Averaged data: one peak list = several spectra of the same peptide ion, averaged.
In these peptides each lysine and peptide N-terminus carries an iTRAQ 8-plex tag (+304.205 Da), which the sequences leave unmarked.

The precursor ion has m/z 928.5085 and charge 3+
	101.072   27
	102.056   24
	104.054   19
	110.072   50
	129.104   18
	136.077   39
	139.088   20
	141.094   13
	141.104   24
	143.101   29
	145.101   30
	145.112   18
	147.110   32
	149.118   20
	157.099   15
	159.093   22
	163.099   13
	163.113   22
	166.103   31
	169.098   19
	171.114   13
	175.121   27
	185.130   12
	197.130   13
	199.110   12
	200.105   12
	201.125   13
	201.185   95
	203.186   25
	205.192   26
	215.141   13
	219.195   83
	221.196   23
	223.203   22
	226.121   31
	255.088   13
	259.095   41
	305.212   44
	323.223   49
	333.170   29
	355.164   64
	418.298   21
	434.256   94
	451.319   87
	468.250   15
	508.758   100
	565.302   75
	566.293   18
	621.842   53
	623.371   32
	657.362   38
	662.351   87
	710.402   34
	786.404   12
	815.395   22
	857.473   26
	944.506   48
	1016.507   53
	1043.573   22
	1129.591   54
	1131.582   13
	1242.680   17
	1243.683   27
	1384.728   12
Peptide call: EPMPQELIAAGVSLVSFSGDK (confidence 99%)
Modified residues: only the fixed ones
Elemental formula: C110[13C]14H203N29[15N]2O38S
Calculated mass: 2782.5036 Da
Share of listed intensity explained: 37%
Backbone bonds with an ion: 12 of 20
Taxon: Escherichia coli
Order taken from the database: P2-M3, P4-E6, A9-V12, S13-L14, G19-D20
Ion assignments: immonium Q at 101.072 | immonium E at 102.056 | immonium M at 104.054 | int(AAG) at 200.105 | intact tag at 305.212 | int(PQE) at 355.164 | b1 at 434.256 | y1 at 451.319 | int(PQEL) at 468.250 | y3 at 623.371 | b3 at 662.351 | y4 at 710.402 | y5 at 857.473 | y6 at 944.506 | b6 at 1016.507 | y7 at 1043.573 | b7 at 1129.591 | b8 at 1242.680 | y9 at 1243.683

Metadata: The sample derives from Escherichia coli. Fragmentation was done with HCD.